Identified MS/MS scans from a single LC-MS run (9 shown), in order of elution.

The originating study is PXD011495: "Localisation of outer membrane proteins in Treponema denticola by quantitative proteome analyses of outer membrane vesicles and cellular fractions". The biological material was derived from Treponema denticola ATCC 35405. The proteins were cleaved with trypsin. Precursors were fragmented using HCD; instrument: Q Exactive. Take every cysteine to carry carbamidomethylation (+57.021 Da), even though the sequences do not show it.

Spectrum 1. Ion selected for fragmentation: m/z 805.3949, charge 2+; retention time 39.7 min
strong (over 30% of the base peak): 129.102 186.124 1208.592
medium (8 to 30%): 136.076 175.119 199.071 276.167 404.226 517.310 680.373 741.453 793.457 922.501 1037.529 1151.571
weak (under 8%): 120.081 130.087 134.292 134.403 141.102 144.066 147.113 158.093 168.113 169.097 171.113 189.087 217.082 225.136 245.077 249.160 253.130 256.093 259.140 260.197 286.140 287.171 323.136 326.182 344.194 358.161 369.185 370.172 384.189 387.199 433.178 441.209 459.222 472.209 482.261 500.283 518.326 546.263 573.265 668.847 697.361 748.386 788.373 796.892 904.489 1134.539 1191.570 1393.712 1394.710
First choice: DTGKGNDELYIQTR (0.99)
Formula: C67H108N20O26
Precursor mass error: +0.5 ppm
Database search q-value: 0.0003
Source protein: Glutamyl-tRNA(Gln) amidotransferase subunit A (gatA, Q73Q68)
Residues the ladder does not order: D1-T2
Fragment assignments:
136.076: imm. Y
158.093: y_1-17
175.119: y_1
186.124: internal GK
189.087: a_2
199.071: b_2-18
217.082: b_2
245.077: internal DE
256.093: b_3-18
259.140: y_2-17
276.167: y_2
287.171: internal TGK
344.194: internal TGKG
358.161: internal DEL
384.189: b_4-18
387.199: y_3-17
404.226: y_3
441.209: b_5-18
459.222: b_5
500.283: y_4-17
517.310: y_4
573.265: b_6
668.847: y_11^2+
680.373: y_5
697.361: y_12^2+
793.457: y_6
904.489: y_7-18
922.501: y_7
1037.529: y_8
1134.539: y_9-17
1151.571: y_9
1191.570: y_10-17
1208.592: y_10
1393.712: y_12
1394.710: y_12 isotope

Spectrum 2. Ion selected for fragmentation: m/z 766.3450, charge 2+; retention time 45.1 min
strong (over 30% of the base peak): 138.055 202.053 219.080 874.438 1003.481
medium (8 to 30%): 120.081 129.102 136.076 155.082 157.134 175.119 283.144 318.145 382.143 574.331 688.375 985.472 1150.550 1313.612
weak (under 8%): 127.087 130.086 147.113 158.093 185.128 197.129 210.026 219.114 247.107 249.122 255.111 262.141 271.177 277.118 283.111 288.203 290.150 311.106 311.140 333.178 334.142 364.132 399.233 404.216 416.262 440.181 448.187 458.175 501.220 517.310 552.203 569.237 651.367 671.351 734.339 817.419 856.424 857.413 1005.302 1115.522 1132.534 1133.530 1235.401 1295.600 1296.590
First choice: AM(ox)YFEGENGTQIR (0.99)
Formula: C65H98N18O23S
Precursor mass error: -1.2 ppm
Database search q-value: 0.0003
Source protein: Elongation factor G 2 (fusA2, Q73NV3)
Residues the ladder does not order: A1-M2
Fragment assignments:
120.081: imm. F
136.076: imm. Y
155.082: b_2-64
158.093: y_1-17
175.119: y_1
219.080: b_2
249.122: internal FE-28
271.177: y_2-17
277.118: internal FE
283.111: internal M(ox)Y-28
283.144: internal YF-28
288.203: y_2
311.106: internal M(ox)Y
311.140: internal YF
318.145: b_3-64
334.142: internal FEG
364.132: b_3-18
382.143: b_3
399.233: y_3-17
416.262: y_3
440.181: internal YFE
458.175: internal M(ox)YF
517.310: y_4
574.331: y_5
671.351: y_6-17
688.375: y_6
817.419: y_7
856.424: y_8-18
857.413: y_8-17
874.438: y_8
985.472: y_9-18
1003.481: y_9
1132.534: y_10-18
1133.530: y_10-17
1150.550: y_10
1295.600: y_11-18
1296.590: y_11-17
1313.612: y_11

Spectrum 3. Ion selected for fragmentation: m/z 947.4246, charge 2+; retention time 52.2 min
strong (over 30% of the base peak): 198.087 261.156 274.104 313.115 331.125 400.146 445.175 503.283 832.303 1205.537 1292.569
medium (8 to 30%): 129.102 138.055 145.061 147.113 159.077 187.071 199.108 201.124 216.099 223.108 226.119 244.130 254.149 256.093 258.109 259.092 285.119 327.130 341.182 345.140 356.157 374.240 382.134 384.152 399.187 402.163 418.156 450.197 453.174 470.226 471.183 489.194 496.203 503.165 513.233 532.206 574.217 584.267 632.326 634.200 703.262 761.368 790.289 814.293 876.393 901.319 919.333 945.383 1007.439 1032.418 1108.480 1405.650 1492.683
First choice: GSADASLSPTMDEEEINK (0.99)
Formula: C76H124N20O34S
Precursor mass error: +1.9 ppm
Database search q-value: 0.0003
Source protein: Modulator of DNA gyrase family protein (TDE_1310, Q73N46)
Residues the ladder does not order: G1-S2
Fragment assignments:
129.102: y_1-18
145.061: b_2
147.113: y_1
159.077: internal SA
187.071: internal AD
198.087: b_3-18
199.108: internal PT
201.124: internal SL
216.099: b_3
244.130: y_2-17
256.093: internal SAD-18
258.109: internal ADA
259.092: internal EE
261.156: y_2
274.104: internal SAD
313.115: b_4-18
331.125: b_4
345.140: internal SADA
374.240: y_3
384.152: b_5-18
402.163: b_5
445.175: internal PTMD
471.183: b_6-18
489.194: b_6
503.165: internal DEEE
503.283: y_4
574.217: internal PTMDE
584.267: b_7-18
632.326: y_5
703.262: internal PTMDEE
761.368: y_6
876.393: y_7
1007.439: y_8
1108.480: y_9
1205.537: y_10
1292.569: y_11
1405.650: y_12
1492.683: y_13

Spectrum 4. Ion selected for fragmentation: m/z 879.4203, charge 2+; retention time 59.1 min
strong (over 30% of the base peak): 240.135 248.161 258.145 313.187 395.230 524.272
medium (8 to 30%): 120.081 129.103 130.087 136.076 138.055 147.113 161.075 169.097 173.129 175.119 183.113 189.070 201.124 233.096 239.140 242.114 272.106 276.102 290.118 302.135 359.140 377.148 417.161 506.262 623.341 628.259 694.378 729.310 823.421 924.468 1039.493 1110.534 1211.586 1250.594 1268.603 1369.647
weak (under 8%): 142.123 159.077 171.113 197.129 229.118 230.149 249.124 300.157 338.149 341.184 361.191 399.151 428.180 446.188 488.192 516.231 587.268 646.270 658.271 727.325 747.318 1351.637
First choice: LSGMTGTADTEAVEFTK (0.99)
Formula: C74H120N18O29S
Precursor mass error: +4.0 ppm
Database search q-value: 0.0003
Source protein: Protein translocase subunit SecA (secA, Q73LG6)
Residues the ladder does not order: L1-S2
Fragment assignments:
120.081: imm. F
129.103: y_1-18
130.087: y_1-17
147.113: y_1
159.077: internal TG
161.075: internal GM-28
171.113: internal AV
173.129: a_2
183.113: b_2-18
189.070: internal GM
201.124: b_2
229.118: internal VE
230.149: a_3
233.096: internal MT
240.135: b_3-18
248.161: y_2
249.124: internal FT
258.145: b_3
272.106: internal GMT-18
276.102: internal SGM
290.118: internal GMT
300.157: internal EAV
302.135: internal TEA
377.148: internal SGMT
395.230: y_3
417.161: internal ADTE
506.262: y_4-18
524.272: y_4
623.341: y_5
694.378: y_6
823.421: y_7
924.468: y_8
1039.493: y_9
1110.534: y_10
1211.586: y_11
1250.594: y_12-18
1268.603: y_12
1351.637: y_13-18
1369.647: y_13

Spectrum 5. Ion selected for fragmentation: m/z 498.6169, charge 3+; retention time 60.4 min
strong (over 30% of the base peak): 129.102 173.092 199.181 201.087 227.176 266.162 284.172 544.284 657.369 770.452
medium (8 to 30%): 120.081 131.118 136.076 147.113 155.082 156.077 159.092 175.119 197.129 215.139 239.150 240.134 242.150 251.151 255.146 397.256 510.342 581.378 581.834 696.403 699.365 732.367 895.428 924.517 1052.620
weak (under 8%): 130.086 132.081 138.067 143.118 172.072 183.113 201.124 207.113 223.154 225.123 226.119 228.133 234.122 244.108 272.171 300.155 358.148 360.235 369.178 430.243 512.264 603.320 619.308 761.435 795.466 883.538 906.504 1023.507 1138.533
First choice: AEIQKEVDALLHK (0.99)
Formula: C66H112N18O21
Precursor mass error: +2.6 ppm
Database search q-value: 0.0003
Source protein: Serine hydroxymethyltransferase (glyA, Q73JA7)
Residues the ladder does not order: A1-E2, I3-Q4
Fragment assignments:
129.102: y_1-18
130.086: y_1-17
147.113: y_1
173.092: a_2
201.087: b_2
266.162: y_2-18
284.172: y_2
300.155: internal DAL
397.256: y_3
510.342: y_4
581.378: y_5
581.834: y_10-18^2+
696.403: y_6
699.365: b_6
795.466: y_7
906.504: y_8-18
924.517: y_8
1052.620: y_9

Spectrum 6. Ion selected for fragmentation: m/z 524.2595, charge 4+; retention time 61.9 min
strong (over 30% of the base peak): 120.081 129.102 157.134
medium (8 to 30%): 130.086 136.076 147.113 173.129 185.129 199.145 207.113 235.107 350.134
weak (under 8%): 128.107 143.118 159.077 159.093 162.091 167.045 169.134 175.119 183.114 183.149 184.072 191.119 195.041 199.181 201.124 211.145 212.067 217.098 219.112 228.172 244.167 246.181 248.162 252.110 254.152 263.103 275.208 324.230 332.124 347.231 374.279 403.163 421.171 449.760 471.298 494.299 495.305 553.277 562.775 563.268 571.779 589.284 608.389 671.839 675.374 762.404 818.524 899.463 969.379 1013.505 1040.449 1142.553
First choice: AIFSDFASIENHSADDVKK (0.99)
Formula: C92H140N24O32
Precursor mass error: +1.1 ppm
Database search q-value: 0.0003
Source protein: Chromosome partition protein Smc (smc, Q73ML2)
Residues the ladder does not order: A1-I2, F3-A7, S8-I9, A14-D16
Fragment assignments:
120.081: imm. F
129.102: y_1-18
130.086: y_1-17
147.113: y_1
157.134: a_2
159.077: internal AS
173.129: internal SI-28
183.114: internal SI-18
185.129: b_2
201.124: internal SI
207.113: internal FS-28
217.098: internal FS-18
228.172: internal VK
235.107: internal FS
252.110: internal NH
263.103: internal DF
275.208: y_2
332.124: internal FSD-18
350.134: internal FSD
374.279: y_3
421.171: internal SDFA
471.298: y_4-18
562.775: y_10-18^2+
563.268: y_10-17^2+
571.779: y_10^2+
671.839: y_12^2+
675.374: y_6
762.404: y_7
899.463: y_8
1013.505: y_9
1142.553: y_10

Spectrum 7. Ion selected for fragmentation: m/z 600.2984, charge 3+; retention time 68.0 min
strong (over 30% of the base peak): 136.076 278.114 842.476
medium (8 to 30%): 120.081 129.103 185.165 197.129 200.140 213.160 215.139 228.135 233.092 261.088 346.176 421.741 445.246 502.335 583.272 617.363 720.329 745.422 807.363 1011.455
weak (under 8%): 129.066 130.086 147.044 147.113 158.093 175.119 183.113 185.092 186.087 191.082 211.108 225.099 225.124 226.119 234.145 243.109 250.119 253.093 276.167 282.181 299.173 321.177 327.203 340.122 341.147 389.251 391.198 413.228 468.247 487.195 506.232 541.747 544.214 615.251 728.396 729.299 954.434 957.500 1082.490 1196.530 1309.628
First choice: YNLVINAGFSHDFSSK (0.99)
Formula: C82H119N21O25
Precursor mass error: +2.6 ppm
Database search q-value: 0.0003
Source protein: Outer membrane protein beta-barrel domain-containing protein (TDE_2508, Q73JV3)
Residues the ladder does not order: Y1-N2
Fragment assignments:
120.081: imm. F
129.066: internal AG
129.103: y_1-18
130.086: y_1-17
136.076: imm. Y
147.113: y_1
158.093: internal NA-28
185.165: internal LV-28
186.087: internal NA
200.140: internal NL-28
213.160: internal LV
225.099: internal SH
228.135: internal NL
234.145: y_2
243.109: internal NAG
250.119: a_2
253.093: internal HD
261.088: b_2-17
278.114: b_2
299.173: internal INA
321.177: y_3
327.203: internal NLV
391.198: b_3
468.247: y_4
487.195: internal FSHD
506.232: y_9^2+
541.747: y_10^2+
583.272: y_5
720.329: y_6
807.363: y_7
954.434: y_8
1011.455: y_9
1082.490: y_10
1196.530: y_11
1309.628: y_12

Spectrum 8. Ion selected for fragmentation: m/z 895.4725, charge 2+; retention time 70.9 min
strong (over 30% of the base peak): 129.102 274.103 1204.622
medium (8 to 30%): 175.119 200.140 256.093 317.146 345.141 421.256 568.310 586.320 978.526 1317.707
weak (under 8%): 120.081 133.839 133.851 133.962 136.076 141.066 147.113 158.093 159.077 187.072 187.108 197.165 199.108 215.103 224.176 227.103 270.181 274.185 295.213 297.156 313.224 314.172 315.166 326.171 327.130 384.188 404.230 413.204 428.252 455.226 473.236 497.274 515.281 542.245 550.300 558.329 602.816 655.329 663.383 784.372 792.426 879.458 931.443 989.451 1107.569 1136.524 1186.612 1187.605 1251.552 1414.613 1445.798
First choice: ASDAKLPEVSELEFVR (0.99)
Formula: C79H128N20O27
Precursor mass error: +2.6 ppm
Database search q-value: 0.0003
Source protein: Probable glycine dehydrogenase (decarboxylating) subunit 2 (gcvPB, P62031)
Residues the ladder does not order: A1-S2
Fragment assignments:
120.081: imm. F
141.066: b_2-18
158.093: y_1-17
159.077: b_2
175.119: y_1
187.072: internal DA
187.108: internal VS
199.108: internal PE-28
200.140: internal AK
227.103: internal PE
256.093: b_3-18
274.103: b_3
274.185: y_2
313.224: internal AKL
315.166: internal DAK
317.146: a_4
326.171: internal PEV
327.130: b_4-18
345.141: b_4
404.230: y_3-17
413.204: internal PEVS
421.256: y_3
428.252: internal DAKL
455.226: b_5-18
473.236: b_5
542.245: internal PEVSE
550.300: y_4
558.329: a_6
568.310: b_6-18
586.320: b_6
602.816: y_10^2+
655.329: internal PEVSEL
663.383: y_5
792.426: y_6
879.458: y_7
978.526: y_8
1107.569: y_9
1186.612: y_10-18
1187.605: y_10-17
1204.622: y_10
1317.707: y_11
1445.798: y_12

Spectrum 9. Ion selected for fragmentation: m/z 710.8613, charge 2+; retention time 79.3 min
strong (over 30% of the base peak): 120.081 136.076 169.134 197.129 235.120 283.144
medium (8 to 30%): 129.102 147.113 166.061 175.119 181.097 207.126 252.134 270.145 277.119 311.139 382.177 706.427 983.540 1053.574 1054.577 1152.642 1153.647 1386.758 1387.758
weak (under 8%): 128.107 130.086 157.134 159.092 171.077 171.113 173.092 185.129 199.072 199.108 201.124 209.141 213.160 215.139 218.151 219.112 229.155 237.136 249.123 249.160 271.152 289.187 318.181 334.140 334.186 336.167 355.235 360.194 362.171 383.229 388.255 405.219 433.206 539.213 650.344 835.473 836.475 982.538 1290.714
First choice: YFALFEFDVAAK (0.99)
Formula: C71H97N13O18
Precursor mass error: +0.4 ppm
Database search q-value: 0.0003
Source protein: Uncharacterized protein (TDE_0537, Q73QA6)
Residues the ladder does not order: Y1-F2, L4-D8
Fragment assignments:
120.081: imm. F
129.102: y_1-18
130.086: y_1-17
136.076: imm. Y
147.113: y_1
201.124: y_2-17
218.151: y_2
283.144: a_2
289.187: y_3
311.139: b_2
362.171: internal FDV
382.177: b_3
388.255: y_4
433.206: internal FDVA
539.213: internal FEFD